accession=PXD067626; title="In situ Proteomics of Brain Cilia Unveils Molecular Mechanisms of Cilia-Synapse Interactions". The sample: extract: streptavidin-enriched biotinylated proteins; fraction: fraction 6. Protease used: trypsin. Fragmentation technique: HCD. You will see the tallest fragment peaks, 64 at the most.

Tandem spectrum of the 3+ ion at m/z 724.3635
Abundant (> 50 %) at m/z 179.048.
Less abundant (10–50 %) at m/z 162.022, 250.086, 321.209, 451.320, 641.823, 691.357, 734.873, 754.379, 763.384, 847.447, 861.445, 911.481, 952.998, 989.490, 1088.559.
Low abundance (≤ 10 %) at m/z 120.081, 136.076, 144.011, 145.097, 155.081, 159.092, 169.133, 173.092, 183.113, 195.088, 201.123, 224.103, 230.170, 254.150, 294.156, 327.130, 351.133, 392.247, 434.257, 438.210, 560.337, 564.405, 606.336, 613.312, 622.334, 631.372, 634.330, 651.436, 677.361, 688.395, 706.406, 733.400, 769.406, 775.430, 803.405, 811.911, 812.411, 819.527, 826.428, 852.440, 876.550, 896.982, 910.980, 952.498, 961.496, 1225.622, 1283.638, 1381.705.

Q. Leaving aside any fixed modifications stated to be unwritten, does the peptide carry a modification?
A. Yes, as follows: a TMTpro tag on the N-terminus and carbamidomethylation on C18.

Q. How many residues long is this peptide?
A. It contains 18 residues.

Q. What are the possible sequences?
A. (tmtpro)-ESTFGYVHGVSGPVVTAC(cam)
Chance of being right: 0.99

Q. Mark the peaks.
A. Imm-F (120.081), Imm-Y (136.076), internal TA-CO (145.097), internal GP (155.081), internal TA (173.092), y1 (179.048), internal VT-H2O (183.113), internal HG (195.088), internal VT (201.123), y2 (250.086), internal GPV (254.150), internal VHG (294.156), y3 (351.133), b1 (434.257), b8^2+ (613.312), b3 (622.334), b9^2+ (641.823), b10^2+ (691.357), b11^2+ (734.873), b12-H2O^2+ (754.379), b12^2+ (763.384), b4 (769.406), b13^2+ (811.911), b13^2+ isotope (812.411), b5 (826.428), b14-H2O^2+ (852.440), b14^2+ (861.445), b15^2+ (910.980), b15^2+ isotope (911.481), b16-H2O^2+ (952.498), b16^2+ (961.496), b6 (989.490), b7 (1088.559), b8 (1225.622), b10 (1381.705)

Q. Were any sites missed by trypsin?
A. No site was missed.